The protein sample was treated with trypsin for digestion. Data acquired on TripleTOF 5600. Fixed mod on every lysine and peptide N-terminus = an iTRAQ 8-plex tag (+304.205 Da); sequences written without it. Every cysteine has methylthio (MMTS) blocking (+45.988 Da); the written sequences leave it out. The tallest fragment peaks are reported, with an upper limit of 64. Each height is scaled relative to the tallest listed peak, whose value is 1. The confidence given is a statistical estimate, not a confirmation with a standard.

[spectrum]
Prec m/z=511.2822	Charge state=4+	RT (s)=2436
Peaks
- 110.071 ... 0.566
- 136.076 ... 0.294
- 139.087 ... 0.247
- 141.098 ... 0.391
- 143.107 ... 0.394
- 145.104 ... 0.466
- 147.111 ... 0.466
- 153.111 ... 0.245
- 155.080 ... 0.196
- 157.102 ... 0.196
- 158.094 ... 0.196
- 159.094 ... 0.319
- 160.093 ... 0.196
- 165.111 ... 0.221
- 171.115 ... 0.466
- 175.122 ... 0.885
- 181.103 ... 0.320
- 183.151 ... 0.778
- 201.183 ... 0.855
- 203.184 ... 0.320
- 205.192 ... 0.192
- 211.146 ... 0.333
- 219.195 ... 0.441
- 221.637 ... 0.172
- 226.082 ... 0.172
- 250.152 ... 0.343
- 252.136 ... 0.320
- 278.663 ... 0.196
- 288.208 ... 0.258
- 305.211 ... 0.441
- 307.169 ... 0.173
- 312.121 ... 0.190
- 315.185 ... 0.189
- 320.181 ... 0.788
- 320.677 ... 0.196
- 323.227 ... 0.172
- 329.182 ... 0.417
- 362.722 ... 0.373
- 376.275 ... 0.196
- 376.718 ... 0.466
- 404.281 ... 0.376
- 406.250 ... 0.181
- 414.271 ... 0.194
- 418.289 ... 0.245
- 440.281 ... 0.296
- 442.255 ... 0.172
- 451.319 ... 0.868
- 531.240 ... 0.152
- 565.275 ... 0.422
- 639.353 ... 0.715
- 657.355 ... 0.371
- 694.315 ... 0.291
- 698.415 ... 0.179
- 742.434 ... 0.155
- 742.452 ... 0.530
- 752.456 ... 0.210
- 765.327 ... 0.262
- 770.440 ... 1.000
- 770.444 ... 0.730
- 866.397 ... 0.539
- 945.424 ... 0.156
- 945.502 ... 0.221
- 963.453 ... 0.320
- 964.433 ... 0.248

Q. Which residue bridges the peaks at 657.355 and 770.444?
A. A gap of 113.089 fits leucine or isoleucine (L/I), residue mass 113.084.

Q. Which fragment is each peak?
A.
175.122 → y1 +R
565.275 → y4 +FQD
694.315 → y5 +E
866.397 → y7 +TA
963.453 → y8 +P
221.637 → b1++ +H
250.152 → b2++ +G
278.663 → b3++ +G
657.355 → b4 +T
329.182 → b4++
770.444 → b5 +I
158.094 → y1-NH3
945.424 → y8-H2O
639.353 → b4-H2O
320.181 → b4-H2O++
376.718 → b5-H2O++
414.271 → a1
742.452 → a5
110.071 → imm. H
305.211 → intact tag

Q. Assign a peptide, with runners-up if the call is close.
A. HGGTIPIVPTAEFQDR, 99%

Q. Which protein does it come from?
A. Glutamate dehydrogenase 1, mitochondrial (GLUD1, P00367), residues 481 to 496.

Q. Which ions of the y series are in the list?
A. y1, y4, y5, y7 and y8.

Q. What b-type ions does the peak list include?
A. b1, b2, b3, b4 and b5.

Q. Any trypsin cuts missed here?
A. Count: 0.